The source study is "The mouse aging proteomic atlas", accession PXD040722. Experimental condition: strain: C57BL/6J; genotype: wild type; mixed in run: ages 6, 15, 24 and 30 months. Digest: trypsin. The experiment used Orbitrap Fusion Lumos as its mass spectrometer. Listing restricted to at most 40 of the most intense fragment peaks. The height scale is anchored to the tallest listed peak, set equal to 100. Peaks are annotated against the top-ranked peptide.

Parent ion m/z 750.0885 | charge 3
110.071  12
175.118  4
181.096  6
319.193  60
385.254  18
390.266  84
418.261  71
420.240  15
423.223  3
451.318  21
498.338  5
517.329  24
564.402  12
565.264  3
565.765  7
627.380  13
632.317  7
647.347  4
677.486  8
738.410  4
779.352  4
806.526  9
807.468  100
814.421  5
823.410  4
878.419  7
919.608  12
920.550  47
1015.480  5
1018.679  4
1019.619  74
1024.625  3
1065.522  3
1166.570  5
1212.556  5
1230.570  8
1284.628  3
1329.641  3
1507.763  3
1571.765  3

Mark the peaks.
110.071: H immonium
420.240: b1
451.318: y1
564.402: y2
565.264: b7++
632.317: b3
677.486: y3
779.352: b4
806.526: y4
814.421: b5-CH4SO
878.419: b5
919.608: y5
1015.480: b6
1018.679: y6
1065.522: b7-CH4SO
1166.570: b8-CH4SO
1212.556: b8-H2O
1230.570: b8
1329.641: b9
1507.763: b11-CH4SO
1571.765: b11

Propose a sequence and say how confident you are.
* (tmtpro)-DPDM(ox)VHNTVLELIK(tmtpro) (very strong)

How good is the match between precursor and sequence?
The m/z calculates to 750.0883, so the error is +0.3 ppm.